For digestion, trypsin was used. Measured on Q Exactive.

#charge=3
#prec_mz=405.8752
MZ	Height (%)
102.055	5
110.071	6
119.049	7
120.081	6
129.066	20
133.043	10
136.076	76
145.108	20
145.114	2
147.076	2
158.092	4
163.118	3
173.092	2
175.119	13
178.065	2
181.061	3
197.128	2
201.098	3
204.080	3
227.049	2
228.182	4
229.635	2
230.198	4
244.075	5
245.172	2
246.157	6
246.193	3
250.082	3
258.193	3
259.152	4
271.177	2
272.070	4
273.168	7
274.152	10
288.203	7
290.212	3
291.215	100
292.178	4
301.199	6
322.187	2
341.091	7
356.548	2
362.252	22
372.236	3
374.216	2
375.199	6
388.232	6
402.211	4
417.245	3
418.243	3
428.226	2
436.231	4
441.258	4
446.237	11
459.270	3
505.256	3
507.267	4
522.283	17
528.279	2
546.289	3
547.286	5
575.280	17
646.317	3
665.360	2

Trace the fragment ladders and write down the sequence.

The precursor ion at m/z 405.8752 carries charge 3+, so its neutral mass is 1214.604 Da.

y ladder, starting at 19.018 for water plus a proton, read from the C-terminus:
y1 175.119: +156.101 = R
y2 288.203: +113.084 = L/I
y3 417.245: +129.042 = E
y4 546.289: +129.044 = E
Mass difference, last y ion to MH+: 669.32 = an open gap

The b-ion series, read from the N-terminus, with a start of 1.007 (one proton):
b1 273.168: +272.161 = Q with the terminal +144.10
b2 436.231: +163.063 = Y
b3 507.267: +71.036 = A

Joining the ladders at b 507.267 and y 546.289: 163.06 = Y

The peptide matched here is (+144.10)-QYAYEEIR; its mass is calculated as 1214.605 Da. Telling L from I takes more than these masses.

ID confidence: firm, 99%
Fragment matches: 102.055 (E immonium), 136.076 (Y immonium), 145.108 (whole tag), 158.092 (y1-NH3), 175.119 (y1), 245.172 (a1), 271.177 (y2-NH3), 273.168 (b1), 288.203 (y2), 417.245 (y3), 436.231 (b2), 507.267 (b3), 528.279 (y4-H2O), 546.289 (y4)